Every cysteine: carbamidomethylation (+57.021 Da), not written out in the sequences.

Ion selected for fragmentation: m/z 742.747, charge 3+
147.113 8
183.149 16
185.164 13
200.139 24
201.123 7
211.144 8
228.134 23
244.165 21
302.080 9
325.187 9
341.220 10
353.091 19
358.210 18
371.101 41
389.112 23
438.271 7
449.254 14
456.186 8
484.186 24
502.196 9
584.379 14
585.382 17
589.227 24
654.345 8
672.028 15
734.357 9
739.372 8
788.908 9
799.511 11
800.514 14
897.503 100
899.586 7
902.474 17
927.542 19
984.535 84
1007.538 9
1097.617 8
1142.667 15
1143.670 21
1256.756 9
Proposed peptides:
1) LVPINLVADICGN[Deamidated]GKNVTTVK [55%]
2) LVPINLVADICGNGKN[Deamidated]VTTVK [15%]
Matched peaks for the leading candidate:
147.11: y1
185.16: a2
672.03: y19³⁺
739.37: y14²⁺
788.91: y15²⁺
902.47: y17²⁺
1007.54: y19²⁺

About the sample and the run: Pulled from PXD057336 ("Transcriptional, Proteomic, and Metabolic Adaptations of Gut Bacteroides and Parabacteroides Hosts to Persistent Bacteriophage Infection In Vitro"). Protease for the digest: trypsin. Spectra were acquired by HCD fragmentation; the instrument was Orbitrap Exploris 480.